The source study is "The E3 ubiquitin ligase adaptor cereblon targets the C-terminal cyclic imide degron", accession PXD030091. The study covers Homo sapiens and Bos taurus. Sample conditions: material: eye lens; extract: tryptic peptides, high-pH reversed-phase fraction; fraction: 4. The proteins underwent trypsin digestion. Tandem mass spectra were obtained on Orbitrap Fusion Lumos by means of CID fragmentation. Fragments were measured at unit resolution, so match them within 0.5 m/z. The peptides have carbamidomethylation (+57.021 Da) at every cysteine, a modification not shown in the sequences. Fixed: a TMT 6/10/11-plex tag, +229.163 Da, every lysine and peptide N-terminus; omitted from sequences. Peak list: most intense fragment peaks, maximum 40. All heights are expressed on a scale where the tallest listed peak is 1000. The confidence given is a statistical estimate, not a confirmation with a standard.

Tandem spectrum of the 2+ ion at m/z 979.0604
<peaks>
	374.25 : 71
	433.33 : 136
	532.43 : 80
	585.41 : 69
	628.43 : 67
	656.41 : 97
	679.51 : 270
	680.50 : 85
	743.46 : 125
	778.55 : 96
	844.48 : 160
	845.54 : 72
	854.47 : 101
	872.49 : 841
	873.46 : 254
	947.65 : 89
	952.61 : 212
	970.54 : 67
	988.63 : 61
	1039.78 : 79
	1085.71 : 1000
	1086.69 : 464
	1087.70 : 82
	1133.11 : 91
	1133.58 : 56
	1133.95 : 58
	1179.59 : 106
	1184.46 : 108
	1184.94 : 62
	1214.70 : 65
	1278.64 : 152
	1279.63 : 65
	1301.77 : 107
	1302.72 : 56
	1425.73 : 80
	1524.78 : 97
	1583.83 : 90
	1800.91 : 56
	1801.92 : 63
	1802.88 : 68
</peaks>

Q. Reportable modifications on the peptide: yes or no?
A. No, none to report.

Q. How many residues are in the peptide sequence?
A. The peptide has 15 residues.

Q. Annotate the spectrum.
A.
| m/z | ion |
|---|---|
| 374.25 | b2 |
| 433.33 | y2 |
| 532.43 | y3 |
| 585.41 | b4 |
| 628.43 | a5 |
| 656.41 | b5 |
| 679.51 | y4 |
| 680.50 | y4 iso1 |
| 743.46 | b6 |
| 778.55 | y5 |
| 844.48 | a7 |
| 854.47 | b7-H2O |
| 872.49 | b7 |
| 873.46 | b7 iso1 |
| 952.61 | b8-NH3 |
| 988.63 | y7 |
| 1085.71 | y8 |
| 1086.69 | y8 iso1 |
| 1179.59 | b10 |
| 1214.70 | y9 |
| 1278.64 | b11 |
| 1279.63 | b11 iso1 |
| 1301.77 | y10 |
| 1302.72 | y10 iso1 |
| 1425.73 | b12 |
| 1524.78 | b13 |
| 1583.83 | y13 |

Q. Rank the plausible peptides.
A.
1. GSPNASEPPLVFVGK 99%